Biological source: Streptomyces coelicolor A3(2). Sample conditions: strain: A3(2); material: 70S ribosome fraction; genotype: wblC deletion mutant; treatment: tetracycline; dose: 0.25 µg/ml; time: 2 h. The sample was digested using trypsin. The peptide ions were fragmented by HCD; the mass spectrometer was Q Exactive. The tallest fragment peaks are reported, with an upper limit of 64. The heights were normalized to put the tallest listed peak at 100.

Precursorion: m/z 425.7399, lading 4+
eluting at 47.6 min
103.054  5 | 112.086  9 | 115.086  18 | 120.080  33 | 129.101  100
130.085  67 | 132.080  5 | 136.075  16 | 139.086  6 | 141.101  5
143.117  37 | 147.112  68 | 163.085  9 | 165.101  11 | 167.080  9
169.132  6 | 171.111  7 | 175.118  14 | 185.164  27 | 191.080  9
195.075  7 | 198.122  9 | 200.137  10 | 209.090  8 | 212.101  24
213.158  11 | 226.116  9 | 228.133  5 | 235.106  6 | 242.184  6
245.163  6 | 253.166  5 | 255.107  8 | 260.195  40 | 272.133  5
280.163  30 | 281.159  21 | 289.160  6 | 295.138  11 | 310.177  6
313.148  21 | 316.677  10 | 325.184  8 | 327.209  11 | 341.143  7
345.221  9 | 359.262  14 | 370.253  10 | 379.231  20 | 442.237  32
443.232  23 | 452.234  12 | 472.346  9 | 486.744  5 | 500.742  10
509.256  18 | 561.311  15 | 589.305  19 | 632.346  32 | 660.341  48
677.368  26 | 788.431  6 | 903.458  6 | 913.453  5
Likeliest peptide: GLRDFAKDNPNLVIK (prob. 0.99)
Modifications: none
Chemical formula: C76H126N22O22
Theoretical neutral mass: 1698.9417 Da
Mass error: -6.6 ppm
Bond coverage: 12 of 14
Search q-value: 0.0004
Source protein: Large ribosomal subunit protein uL10 (rplJ, P41103)
Position in protein: 92-106
Taxon: Streptomyces coelicolor
Measured neutral mass: 1698.930 Da
Stretches of unproven order: G1-L2, P10-N11
Annotated peaks:
  112.086 Imm-R-NH3
  120.080 Imm-F
  129.101 y1-H2O
  130.085 y1-NH3
  143.117 a2
  147.112 y1
  171.111 b2
  185.164 int. LV-CO
  200.137 int. AK
  212.101 int. NP
  213.158 int. LV
  228.133 int. NL
  242.184 y2-H2O
  260.195 y2
  272.133 int. RD
  325.184 int. PNL
  327.209 b3
  359.262 y3
  442.237 b4
  443.232 b8-H2O++
  452.234 b8++
  472.346 y4
  500.742 b9-NH3++
  509.256 b9++
  561.311 a5
  589.305 b5
  632.346 a6
  660.341 b6
  788.431 b7
  903.458 b8